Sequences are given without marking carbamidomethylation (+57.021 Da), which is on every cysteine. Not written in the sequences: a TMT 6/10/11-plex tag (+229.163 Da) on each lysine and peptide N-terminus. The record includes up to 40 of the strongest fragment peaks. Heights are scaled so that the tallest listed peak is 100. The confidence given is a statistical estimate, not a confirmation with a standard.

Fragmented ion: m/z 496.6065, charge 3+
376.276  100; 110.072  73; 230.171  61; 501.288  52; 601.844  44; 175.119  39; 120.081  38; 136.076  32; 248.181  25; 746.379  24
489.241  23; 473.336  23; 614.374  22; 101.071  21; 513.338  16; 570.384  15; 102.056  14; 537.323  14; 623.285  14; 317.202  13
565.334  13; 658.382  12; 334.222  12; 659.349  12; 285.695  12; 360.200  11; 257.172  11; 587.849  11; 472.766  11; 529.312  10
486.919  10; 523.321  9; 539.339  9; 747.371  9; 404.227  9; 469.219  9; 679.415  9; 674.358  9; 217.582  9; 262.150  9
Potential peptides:
#1 AAELQSGIEANR (confidence 0.99)
Mods: only the fixed ones; Chemical formula: C59[13C]4H107N18[15N]O22; Bonds covered: 7 of 11; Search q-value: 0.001; Order taken from the database: A1-E3, G7-I8, A10-N11
Annotated peaks: 101.071 [Q immonium], 102.056 [E immonium], 175.119 [y1], 230.171 [intact tag], 360.200 [y3], 489.241 [y4], 501.288 [b3], 614.374 [b4], 659.349 [y6], 746.379 [y7]

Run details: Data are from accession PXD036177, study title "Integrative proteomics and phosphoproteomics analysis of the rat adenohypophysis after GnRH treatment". Source species: Rattus norvegicus. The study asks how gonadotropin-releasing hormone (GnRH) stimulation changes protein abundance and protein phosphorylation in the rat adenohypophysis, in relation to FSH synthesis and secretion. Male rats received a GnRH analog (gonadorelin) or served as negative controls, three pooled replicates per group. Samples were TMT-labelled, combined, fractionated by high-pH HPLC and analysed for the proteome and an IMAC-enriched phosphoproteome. Conditions of this sample: material: adenohypophysis; multiplexed conditions: negative control and GnRH (gonadorelin) treated. enzyme=trypsin. Instrument: Q Exactive HF; fragmentation: HCD.